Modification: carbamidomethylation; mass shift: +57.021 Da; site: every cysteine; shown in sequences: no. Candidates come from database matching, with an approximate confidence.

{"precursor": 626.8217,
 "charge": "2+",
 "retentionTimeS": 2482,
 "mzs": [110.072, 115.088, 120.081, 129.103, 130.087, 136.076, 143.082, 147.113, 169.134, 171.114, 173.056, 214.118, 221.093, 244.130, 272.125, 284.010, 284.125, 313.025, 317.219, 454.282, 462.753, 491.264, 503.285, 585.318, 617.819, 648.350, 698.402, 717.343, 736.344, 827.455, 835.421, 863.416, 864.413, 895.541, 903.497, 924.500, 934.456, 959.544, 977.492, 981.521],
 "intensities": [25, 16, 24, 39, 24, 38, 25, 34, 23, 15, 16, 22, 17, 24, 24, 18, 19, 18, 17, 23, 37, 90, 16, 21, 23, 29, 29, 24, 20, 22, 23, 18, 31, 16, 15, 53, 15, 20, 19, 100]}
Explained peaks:
110.072 imm(H)
129.103 y1-18
130.087 y1-17
147.113 y1
171.114 int(AV)
173.056 b2
214.118 int(GVG)
244.130 a3
272.125 b3
284.125 int(GPE)
317.219 y3
454.282 y4
462.753 y8^2+
491.264 y9^2+
585.318 y5
617.819 prec-18^2+
698.402 y6
827.455 y7
924.500 y8
981.521 y9
Putative IDs:
#1 DGVGPELMHAVK (99%)
Calculated monoisotopic mass: 1251.6282 Da; Explained intensity: 61%; Cleavages seen: 9 of 11; Protein match: Isocitrate dehydrogenase [NAD] subunit beta, mitochondrial (IDH3B, O43837); Position in protein: 57-68

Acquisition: Organism(s): Homo sapiens. MS/MS fragmentation: HCD.